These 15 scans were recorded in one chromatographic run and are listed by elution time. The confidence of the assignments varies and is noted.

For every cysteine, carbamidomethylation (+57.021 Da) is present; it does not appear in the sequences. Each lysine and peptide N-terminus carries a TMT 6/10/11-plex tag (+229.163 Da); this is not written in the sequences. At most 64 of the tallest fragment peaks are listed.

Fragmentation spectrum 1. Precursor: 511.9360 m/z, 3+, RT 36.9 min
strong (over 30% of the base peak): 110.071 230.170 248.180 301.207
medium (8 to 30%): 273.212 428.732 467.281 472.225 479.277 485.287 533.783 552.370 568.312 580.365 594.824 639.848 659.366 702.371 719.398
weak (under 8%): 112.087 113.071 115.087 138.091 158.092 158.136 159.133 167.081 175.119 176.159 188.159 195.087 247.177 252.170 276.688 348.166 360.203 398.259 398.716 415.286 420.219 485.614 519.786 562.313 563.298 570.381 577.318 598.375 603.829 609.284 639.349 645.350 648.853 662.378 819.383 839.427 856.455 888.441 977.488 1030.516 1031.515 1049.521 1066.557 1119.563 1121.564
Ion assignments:
112.087	immonium R-NH3
158.092	y1-NH3
175.119	y1
230.170	cleaved tag
301.207	y3-H3PO4++
360.203	b4++
645.350	b3-NH3
662.378	b3
702.371	b4-NH3
719.398	b4
Top hit: REFGDS[+79.9663]KR with an M+1 precursor, low, 40%
Measured neutral mass: 1532.786 Da (M+1 peak)

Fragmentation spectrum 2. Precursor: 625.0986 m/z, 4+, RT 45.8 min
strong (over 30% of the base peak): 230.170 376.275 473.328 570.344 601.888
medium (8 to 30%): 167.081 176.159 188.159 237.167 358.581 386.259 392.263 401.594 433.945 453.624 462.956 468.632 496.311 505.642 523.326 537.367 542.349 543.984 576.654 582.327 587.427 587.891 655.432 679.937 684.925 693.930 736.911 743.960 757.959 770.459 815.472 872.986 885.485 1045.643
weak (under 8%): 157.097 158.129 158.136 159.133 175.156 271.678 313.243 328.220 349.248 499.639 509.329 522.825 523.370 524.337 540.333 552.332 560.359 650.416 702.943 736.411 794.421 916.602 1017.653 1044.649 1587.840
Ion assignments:
230.170	cleaved tag
237.167	y2++
271.678	y3-H3PO4++
328.220	y4-H3PO4++
358.581	b3+++
376.275	y1
401.594	b4+++
433.945	b5+++
462.956	b6+++
473.328	y2
505.642	b7+++
537.367	b3++
542.349	y3-H3PO4
587.427	b1
601.888	b4++
650.416	b5++
655.432	y4-H3PO4
684.925	b6-H2O++
693.930	b6++
757.959	b7++
770.459	y5-H3PO4
Top hit: KKEEPSQNDIS[+79.9663]PK with an M+1 precursor, fairly high, 90%
Calculated monoisotopic mass: 2495.3808 Da; Matched intensity: 55%; Protein: Nucleolar RNA helicase 2 (DDX21, Q9NR30); Measured neutral mass: 2496.365 Da (M+1 peak); Residues the ladder does not order: K2-E3, N8-S11

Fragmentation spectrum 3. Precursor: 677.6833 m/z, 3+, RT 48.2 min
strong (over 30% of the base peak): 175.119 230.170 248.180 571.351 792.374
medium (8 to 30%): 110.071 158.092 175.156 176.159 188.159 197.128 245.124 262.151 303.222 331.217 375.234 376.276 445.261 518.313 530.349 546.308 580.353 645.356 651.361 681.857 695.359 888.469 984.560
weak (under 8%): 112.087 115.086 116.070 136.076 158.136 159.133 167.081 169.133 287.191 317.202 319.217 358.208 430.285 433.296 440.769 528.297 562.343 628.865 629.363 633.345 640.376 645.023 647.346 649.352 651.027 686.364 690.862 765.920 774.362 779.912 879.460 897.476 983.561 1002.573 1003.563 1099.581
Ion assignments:
112.087	immonium R-NH3
158.092	y1-NH3
175.119	y1
230.170	cleaved tag
245.124	y2-NH3
262.151	y2
303.222	a1
331.217	b1
358.208	y3-NH3
375.234	y3
445.261	b2
528.297	b3-H3PO4
571.351	y5
580.353	y9++
628.865	y10-H2O++
629.363	y10-H2O++ isotope
640.376	y6-H2O
645.023	parent-H3PO4+++
645.356	parent-H3PO4+++ isotope
681.857	b9-H3PO4++
774.362	b5-H3PO4
779.912	b11-H3PO4++
Top hit: TNT[+79.9663]MN[+0.9840]GSKSPVISR, medium, 75% or TNTMNGSKS[+79.9663]PVISR with an M+1 precursor, very low, 15%
Protein: Protein enabled homolog (ENAH, Q8N8S7); Measured neutral mass: 2030.028 Da

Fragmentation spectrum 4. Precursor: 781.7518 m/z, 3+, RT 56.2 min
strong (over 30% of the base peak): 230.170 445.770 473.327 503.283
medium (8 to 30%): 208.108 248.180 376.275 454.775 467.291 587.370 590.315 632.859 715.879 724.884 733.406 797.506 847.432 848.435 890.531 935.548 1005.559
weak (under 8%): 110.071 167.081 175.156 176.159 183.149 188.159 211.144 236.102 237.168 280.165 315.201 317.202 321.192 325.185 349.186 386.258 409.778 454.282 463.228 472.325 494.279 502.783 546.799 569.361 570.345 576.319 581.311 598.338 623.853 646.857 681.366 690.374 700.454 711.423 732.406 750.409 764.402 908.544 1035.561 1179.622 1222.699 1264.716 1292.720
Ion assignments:
183.149	int. PL-CO
211.144	int. PL
230.170	cleaved tag
237.168	y2++
317.202	b1
325.185	int. PLN
376.275	y1
445.770	b4++
473.327	y2
494.279	b5-H2O++
503.283	b5++
569.361	y3-H2O
570.345	y3-NH3
581.311	b7-H3PO4++
587.370	y3
681.366	b9-H3PO4++
700.454	y4
724.884	b10-H3PO4++
797.506	y5
890.531	b4
1005.559	b5
Top hit: SKTDN[+0.9840]S[+79.9663]SLSSPLNPK, fairly high, 90%
Calculated monoisotopic mass: 2342.2339 Da; Precursor error: -0.1 ppm; Matched intensity: 62%; Protein: Tyrosine-protein kinase BAZ1B (BAZ1B, Q9UIG0); Measured neutral mass: 2342.234 Da; Residues the ladder does not order: K2-D4, S6-S10

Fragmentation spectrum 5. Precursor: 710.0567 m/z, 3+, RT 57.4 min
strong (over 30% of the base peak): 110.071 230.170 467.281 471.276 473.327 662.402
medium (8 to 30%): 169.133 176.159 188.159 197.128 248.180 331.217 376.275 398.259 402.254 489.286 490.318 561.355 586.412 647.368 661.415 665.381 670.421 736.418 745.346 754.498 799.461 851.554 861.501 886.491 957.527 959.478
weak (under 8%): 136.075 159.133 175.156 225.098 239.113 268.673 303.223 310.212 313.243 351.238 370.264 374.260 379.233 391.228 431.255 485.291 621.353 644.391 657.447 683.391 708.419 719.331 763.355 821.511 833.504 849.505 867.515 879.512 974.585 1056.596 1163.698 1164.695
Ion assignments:
110.071	immonium H
230.170	cleaved tag
310.212	int. PVI
370.264	a2
376.275	y1
391.228	y5-H2O++
398.259	b2
467.281	b3-H3PO4
490.318	y2
561.355	y3
644.391	y4-H2O
662.402	y4
665.381	b5-H3PO4
745.346	b5-H2O
763.355	b5
799.461	y5
861.501	b7-H3PO4
886.491	y6
957.527	y7
959.478	b7
974.585	b8-H3PO4
1056.596	y8
Top hit: PAS[+79.9663]PTPVIVASHTANK, fairly high, 95% or PASPT[+79.9663]PVIVASHTANK, very low, 5%
The site of the modification is ambiguous.
Calculated monoisotopic mass: 2127.1495 Da; Precursor error: -0.6 ppm; Matched intensity: 48%; Protein: Coatomer subunit beta' (COPB2, P35606); Measured neutral mass: 2127.148 Da; Residues the ladder does not order: P1-A2, S3-T5, P6-V7

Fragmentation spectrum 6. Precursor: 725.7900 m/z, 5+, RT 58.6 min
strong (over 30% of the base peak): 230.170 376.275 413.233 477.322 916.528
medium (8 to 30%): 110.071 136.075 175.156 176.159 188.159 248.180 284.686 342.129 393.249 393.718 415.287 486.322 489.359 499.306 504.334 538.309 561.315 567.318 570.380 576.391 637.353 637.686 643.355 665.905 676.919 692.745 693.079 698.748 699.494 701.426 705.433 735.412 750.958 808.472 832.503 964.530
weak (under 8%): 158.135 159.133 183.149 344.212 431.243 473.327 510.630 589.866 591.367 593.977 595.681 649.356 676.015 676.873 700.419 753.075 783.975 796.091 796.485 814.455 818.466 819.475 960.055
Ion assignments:
230.170	cleaved tag
344.212	y4-H2O++
376.275	y1
393.249	b3-H3PO4++
477.322	y2
486.322	int. AGK
576.391	y3
665.905	y8++
676.873	b5-NH3++
701.426	y9++
705.433	y4
750.958	y10++
808.472	y11++
819.475	y5
916.528	y6
Top hit: KES[+79.9663]KEEETS[+79.9663]IDVAGKPNEVTK with an M+1 precursor, low, 45% or KES[+79.9663]KEEET[+79.9663]SIDVAGKPNEVTK with an M+1 precursor, very low, 35% or KESKEEET[+79.9663]S[+79.9663]IDVAGKPNEVTK with an M+1 precursor, very low, 15%
The site of the modification is ambiguous.
Protein: Monocarboxylate transporter 1 (SLC16A1, P53985); Measured neutral mass: 3623.914 Da (M+1 peak)

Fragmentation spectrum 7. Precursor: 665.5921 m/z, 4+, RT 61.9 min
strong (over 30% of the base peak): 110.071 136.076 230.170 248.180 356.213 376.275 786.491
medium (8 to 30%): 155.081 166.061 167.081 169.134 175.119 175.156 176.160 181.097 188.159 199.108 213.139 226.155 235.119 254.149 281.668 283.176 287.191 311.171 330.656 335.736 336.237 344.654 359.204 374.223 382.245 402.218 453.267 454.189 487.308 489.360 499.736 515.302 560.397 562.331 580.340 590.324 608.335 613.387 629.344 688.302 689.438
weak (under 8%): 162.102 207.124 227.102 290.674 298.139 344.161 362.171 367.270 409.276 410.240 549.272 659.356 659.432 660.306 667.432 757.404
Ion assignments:
110.071	immonium H
136.076	immonium Y
230.170	cleaved tag
254.149	int. PGV
287.191	b1
298.139	int. PEA
311.171	int. PGVG
344.161	int. PTY-H2O
344.654	b4++
356.213	b2-H3PO4
362.171	int. PTY
376.275	y1
410.240	int. PGVGV
453.267	b3-H3PO4
454.189	b2
489.360	y2
499.736	b8++
549.272	b9++
560.397	y3
590.324	b4-H3PO4
660.306	a4
688.302	b4
689.438	y4
786.491	y5
Top hit: GS[+79.9663]PHPGVGVPTYYNHPEALK with an M+1 precursor, fairly high, 85% or GS[+79.9663]PHPGVGVPTYYN[+0.9840]HPEALK, very low, 15%
Deamidation and a 13C precursor both add about 1 Da.
Calculated monoisotopic mass: 2657.3409 Da; Matched intensity: 54%; Protein: Mitotic deacetylase-associated SANT domain protein (MIDEAS, Q6PJG2); Measured neutral mass: 2658.339 Da (M+1 peak); Residues the ladder does not order: P3-H4, P5-G8, P10-H15

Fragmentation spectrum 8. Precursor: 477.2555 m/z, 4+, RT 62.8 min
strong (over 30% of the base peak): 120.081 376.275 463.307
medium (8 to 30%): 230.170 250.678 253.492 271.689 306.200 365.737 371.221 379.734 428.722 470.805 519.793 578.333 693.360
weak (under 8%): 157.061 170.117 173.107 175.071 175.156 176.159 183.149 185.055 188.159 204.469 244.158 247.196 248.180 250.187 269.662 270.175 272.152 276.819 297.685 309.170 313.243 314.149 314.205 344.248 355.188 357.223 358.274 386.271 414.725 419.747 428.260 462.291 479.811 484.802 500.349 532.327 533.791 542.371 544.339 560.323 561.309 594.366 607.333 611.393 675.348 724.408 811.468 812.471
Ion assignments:
120.081	immonium F
230.170	cleaved tag
271.689	b2++
306.200	b3-H3PO4++
355.188	b3++
358.274	a1
376.275	y1
379.734	b4-H3PO4++
386.271	b1
428.260	b5-H3PO4++
428.722	b4++
463.307	y2
484.802	b6-H3PO4++
533.791	b6++
542.371	b2
560.323	y3-H2O
561.309	y3-NH3
578.333	y3
611.393	b3-H3PO4
675.348	y4-H2O
693.360	y4
Top hit: RRS[+79.9663]FPLFDN[+0.9840]SK, fairly high, 90%
Calculated monoisotopic mass: 1904.9915 Da; Precursor error: +0.7 ppm; Matched intensity: 65%; Protein: Protein FAM83B (FAM83B, Q5T0W9); Measured neutral mass: 1904.993 Da; Residues the ladder does not order: P5-L6

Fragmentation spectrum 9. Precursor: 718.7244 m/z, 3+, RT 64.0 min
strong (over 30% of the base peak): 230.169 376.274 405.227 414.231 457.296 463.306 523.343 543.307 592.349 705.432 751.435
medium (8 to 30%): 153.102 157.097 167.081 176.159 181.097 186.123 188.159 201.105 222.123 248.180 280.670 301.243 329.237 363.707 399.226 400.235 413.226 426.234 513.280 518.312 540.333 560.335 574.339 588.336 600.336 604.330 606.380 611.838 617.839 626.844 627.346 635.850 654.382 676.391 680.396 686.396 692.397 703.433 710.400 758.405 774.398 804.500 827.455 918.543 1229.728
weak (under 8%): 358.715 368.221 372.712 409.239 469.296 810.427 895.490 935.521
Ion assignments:
230.169	cleaved tag
280.670	b3++
363.707	b5-H2O++
372.712	b5++
376.274	y1
414.231	b6-H3PO4++
426.234	int. PTIN
463.306	y2
513.280	b8-H3PO4++
543.307	b3-NH3
560.335	b3
574.339	y3-H2O
592.349	y3
626.844	b10-H3PO4++
627.346	b10-H3PO4++ isotope
705.432	y4
804.500	y5
827.455	b6-H3PO4
918.543	y6
1229.728	y9
Top hit: SSRPST[+79.9663]PTINVLESK, medium, 65% or SSRPS[+79.9663]TPTINVLESK, very low, 30%
The site of the modification is ambiguous.
Protein: Histone-lysine N-methyltransferase EZH2 (EZH2, Q15910); Measured neutral mass: 2153.151 Da

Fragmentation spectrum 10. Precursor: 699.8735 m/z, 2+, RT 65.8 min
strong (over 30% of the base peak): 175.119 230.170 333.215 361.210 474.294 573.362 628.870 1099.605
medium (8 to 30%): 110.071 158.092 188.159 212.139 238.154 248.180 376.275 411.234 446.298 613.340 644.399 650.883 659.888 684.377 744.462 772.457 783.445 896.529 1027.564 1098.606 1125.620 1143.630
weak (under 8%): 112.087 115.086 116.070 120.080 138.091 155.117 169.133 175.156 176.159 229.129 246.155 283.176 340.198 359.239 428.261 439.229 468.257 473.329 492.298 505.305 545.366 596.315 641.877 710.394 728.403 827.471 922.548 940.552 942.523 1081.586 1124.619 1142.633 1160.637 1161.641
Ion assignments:
112.087	immonium R-NH3
158.092	y1-NH3
175.119	y1
229.129	y2-NH3
230.170	cleaved tag
246.155	y2
333.215	a1
359.239	y3
361.210	b1
428.261	y4-H3PO4
446.298	a2
474.294	b2
545.366	a3
573.362	b3
644.399	b4
650.883	parent-H3PO4++
728.403	y8-H3PO4
744.462	a6
772.457	b6
827.471	y9-H3PO4
940.552	y10-H3PO4
942.523	b8-H3PO4
Top hit: MLVAGATS[+79.9663]IAR, fairly high, 95%
Calculated monoisotopic mass: 1397.7305 Da; Precursor error: +1.4 ppm; Matched intensity: 53%; Protein: Vinculin (VCL, P18206); Measured neutral mass: 1397.732 Da; Specificity: one end was not made by the enzyme; Residues the ladder does not order: G5-A6, T7-S8

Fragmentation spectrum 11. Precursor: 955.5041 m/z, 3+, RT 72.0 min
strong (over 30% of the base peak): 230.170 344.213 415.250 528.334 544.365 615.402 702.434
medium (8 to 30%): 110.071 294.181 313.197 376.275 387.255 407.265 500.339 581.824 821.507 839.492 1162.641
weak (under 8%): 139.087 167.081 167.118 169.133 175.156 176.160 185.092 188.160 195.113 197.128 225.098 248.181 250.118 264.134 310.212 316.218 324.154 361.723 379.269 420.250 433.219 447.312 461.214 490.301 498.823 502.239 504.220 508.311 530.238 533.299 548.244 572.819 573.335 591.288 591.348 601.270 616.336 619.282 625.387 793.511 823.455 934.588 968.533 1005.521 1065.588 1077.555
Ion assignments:
110.071	immonium H
167.118	int. PP-CO
169.133	int. PV-CO
195.113	int. PP
197.128	int. PV
225.098	int. HS
230.170	cleaved tag
294.181	int. PPV
310.212	int. PVL
316.218	a1
324.154	int. PPE
344.213	b1
376.275	y1
387.255	a2
407.265	int. LPPV
415.250	b2
420.250	y6++
447.312	y2
461.214	int. PPEH
500.339	a3
508.311	int. PPVLT
528.334	b3
533.299	y8++
544.365	y3
548.244	int. PPEHS
572.819	y9-H2O++
581.824	y9++
615.402	y4
616.336	y10-H3PO4++
619.282	int. PPEHSA
625.387	b4
702.434	y5
793.511	a6
821.507	b6
839.492	y6
934.588	b7
968.533	y7
1065.588	y8
1162.641	y9
Top hit: NALPPVLTTVNGQS[+79.9663]PPEHSAPAK with an M+1 precursor, fairly high, 85% or NALPPVLTT[+79.9663]VN[+0.9840]GQSPPEHSAPAK, very low, 5%
Calculated monoisotopic mass: 2862.5047 Da; Matched intensity: 86%; Protein: La-related protein 1 (LARP1, Q6PKG0); Measured neutral mass: 2863.490 Da (M+1 peak); Residues the ladder does not order: P5-V6, T8-S14

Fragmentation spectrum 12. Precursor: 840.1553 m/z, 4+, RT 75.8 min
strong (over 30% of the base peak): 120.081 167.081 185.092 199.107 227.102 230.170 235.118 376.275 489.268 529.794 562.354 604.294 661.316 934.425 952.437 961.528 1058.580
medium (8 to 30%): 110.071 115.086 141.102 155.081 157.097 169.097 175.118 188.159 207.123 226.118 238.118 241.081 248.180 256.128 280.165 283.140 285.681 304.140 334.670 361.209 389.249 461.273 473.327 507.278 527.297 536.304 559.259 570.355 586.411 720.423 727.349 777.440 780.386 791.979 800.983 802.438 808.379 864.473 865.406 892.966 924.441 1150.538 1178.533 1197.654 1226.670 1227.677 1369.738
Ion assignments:
110.071	immonium H
120.081	immonium F
141.102	int. PA-CO
155.081	int. PG
157.097	int. PS-CO
167.081	int. PS-H2O
169.097	int. PA
185.092	int. PS
199.107	int. TP
207.123	int. PH-CO
227.102	int. PE
230.170	cleaved tag
235.118	int. PH
238.118	int. PGT-H2O
256.128	int. PGT
361.209	b1
376.275	y1
461.273	a2
489.268	b2
529.794	y8++
562.354	y2
604.294	b3
661.316	b4
720.423	y4
777.440	y5
780.386	a5
808.379	b5
864.473	y6
865.406	b6
892.966	y16-H2O++
934.425	b7-H3PO4
961.528	y7
1058.580	y8
1226.670	y10
1227.677	y10 isotope
Top hit: MQN[+0.9840]GFGS[+79.9663]PEPSLPGTPHSPAPPSGGTWK, fairly high, 90%
Calculated monoisotopic mass: 3356.5943 Da; Precursor error: -0.6 ppm; Matched intensity: 69%; Protein: Zinc finger protein 687 (ZNF687, Q8N1G0); Measured neutral mass: 3356.592 Da; Residues the ladder does not order: S7-S18, P19-A20, G25-T26

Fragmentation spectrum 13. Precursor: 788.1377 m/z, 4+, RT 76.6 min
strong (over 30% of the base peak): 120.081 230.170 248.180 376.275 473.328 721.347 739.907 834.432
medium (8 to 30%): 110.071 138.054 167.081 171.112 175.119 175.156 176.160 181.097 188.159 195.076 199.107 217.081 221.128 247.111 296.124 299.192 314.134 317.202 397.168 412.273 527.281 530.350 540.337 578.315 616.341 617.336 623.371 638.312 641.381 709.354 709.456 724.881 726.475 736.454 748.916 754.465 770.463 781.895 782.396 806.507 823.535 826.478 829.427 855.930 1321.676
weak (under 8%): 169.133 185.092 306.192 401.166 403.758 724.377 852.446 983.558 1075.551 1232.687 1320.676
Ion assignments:
120.081	immonium F
230.170	cleaved tag
296.124	int. PTD-H2O
314.134	int. PTD
376.275	y1
397.168	b1
401.166	int. PTDS
403.758	y5-NH3++
412.273	y5++
473.328	y2
540.337	b3-H3PO4
616.341	y8++
638.312	b3
641.381	b4-H3PO4
709.456	y4-NH3
721.347	b4-H2O
724.377	y10++
726.475	y4
754.465	b5-H3PO4
781.895	y11++
782.396	y11++ isotope
806.507	y5-NH3
823.535	y5
834.432	b5-H2O
852.446	b5
983.558	y6
Top hit: S[+79.9663]LQTLPTDSSTFDTDTFCPPRPK, high, 99%
Calculated monoisotopic mass: 3148.5194 Da; Precursor error: +0.7 ppm; Matched intensity: 53%; Protein: Mitochondrial dynamics protein MIEF1 (MIEF1, Q9NQG6); Measured neutral mass: 3148.522 Da; Residues the ladder does not order: L2-Q3, T4-L5, P6-F12, T14-D15, T16-F17, P20-R21

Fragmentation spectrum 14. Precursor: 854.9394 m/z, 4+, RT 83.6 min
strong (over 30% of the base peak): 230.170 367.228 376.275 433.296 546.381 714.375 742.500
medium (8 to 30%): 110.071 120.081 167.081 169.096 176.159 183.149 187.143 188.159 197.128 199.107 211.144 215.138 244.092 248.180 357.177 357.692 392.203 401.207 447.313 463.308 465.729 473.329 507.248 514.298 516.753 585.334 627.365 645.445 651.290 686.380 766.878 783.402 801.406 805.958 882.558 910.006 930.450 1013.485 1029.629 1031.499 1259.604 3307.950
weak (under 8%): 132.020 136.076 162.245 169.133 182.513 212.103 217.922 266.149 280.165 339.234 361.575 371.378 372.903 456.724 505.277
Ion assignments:
110.071	immonium H
120.081	immonium F
169.133	int. PV-CO
183.149	int. LP-CO
187.143	int. TL-CO
197.128	int. PV
211.144	int. LP
212.103	int. NP
215.138	int. TL
230.170	cleaved tag
244.092	int. DQ
339.234	a1
357.177	int. LDQ
357.692	b4++
367.228	b1
376.275	y1
392.203	b5-H2O++
401.207	b5++
433.296	y2
456.724	b6-H2O++
465.729	b6++
507.248	b7-H2O++
514.298	b2
546.381	y3
585.334	b3
645.445	y4
686.380	a4
714.375	b4
742.500	y5
783.402	b5-H2O
801.406	b5
882.558	y7-H3PO4
930.450	b6
1013.485	b7-H2O
1029.629	y8-H3PO4
1031.499	b7
1259.604	b9
Top hit: HFAESETLDQLPLTNPEHFGT[+79.9663]PVIGK with an M+1 precursor, high, 99%
Calculated monoisotopic mass: 3414.7267 Da; Matched intensity: 75%; Protein: AT-rich interactive domain-containing protein 4B (ARID4B, Q4LE39); Measured neutral mass: 3415.728 Da (M+1 peak); Residues the ladder does not order: L8-D9, Q10-T21

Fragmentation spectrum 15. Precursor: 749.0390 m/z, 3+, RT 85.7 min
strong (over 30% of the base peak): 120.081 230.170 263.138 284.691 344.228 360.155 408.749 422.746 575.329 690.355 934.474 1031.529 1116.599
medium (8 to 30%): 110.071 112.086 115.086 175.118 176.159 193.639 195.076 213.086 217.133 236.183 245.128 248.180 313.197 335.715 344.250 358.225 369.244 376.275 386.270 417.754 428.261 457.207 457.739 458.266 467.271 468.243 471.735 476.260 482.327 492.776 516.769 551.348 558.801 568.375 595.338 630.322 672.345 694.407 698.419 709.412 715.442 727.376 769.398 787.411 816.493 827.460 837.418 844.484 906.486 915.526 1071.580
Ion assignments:
112.086	immonium R-NH3
120.081	immonium F
193.639	b1++
230.170	cleaved tag
245.128	y2-H2O
263.138	y2
284.691	b3-H3PO4++
313.197	int. VGR
358.225	b4-H3PO4++
360.155	int. PFD
386.270	b1
422.746	b5-H3PO4++
457.207	int. PPFD
458.266	b6-H3PO4++
471.735	b5++
476.260	y4
482.327	b2-NH3
558.801	b8-H3PO4++
568.375	b3-H3PO4
575.329	y5
672.345	y6-H2O
690.355	y6
715.442	b4-H3PO4
837.418	y7
844.484	b5-H3PO4
915.526	b6-H3PO4
934.474	y8
1031.529	y9
1116.599	b8-H3PO4
Top hit: RLS[+79.9663]FEASNPPFDVGRPF, high, 99%
Calculated monoisotopic mass: 2244.0932 Da; Precursor error: +0.9 ppm; Matched intensity: 62%; Protein: Transmembrane protein 131 (TMEM131, Q92545); Measured neutral mass: 2244.095 Da; Specificity: one end was not made by the enzyme; Residues the ladder does not order: L2-E5, A6-N8, G14-R15, P16-F17

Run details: The origin of the sample is Homo sapiens. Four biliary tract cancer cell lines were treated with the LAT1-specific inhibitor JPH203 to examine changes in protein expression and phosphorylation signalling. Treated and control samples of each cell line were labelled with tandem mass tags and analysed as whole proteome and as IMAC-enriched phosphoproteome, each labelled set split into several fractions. Conditions of this sample: strain: KKU-213; material: biliary tract cancer cells; extract: IMAC phosphopeptide enrichment. Enzymatic digestion was performed using trypsin. MS used: Q Exactive.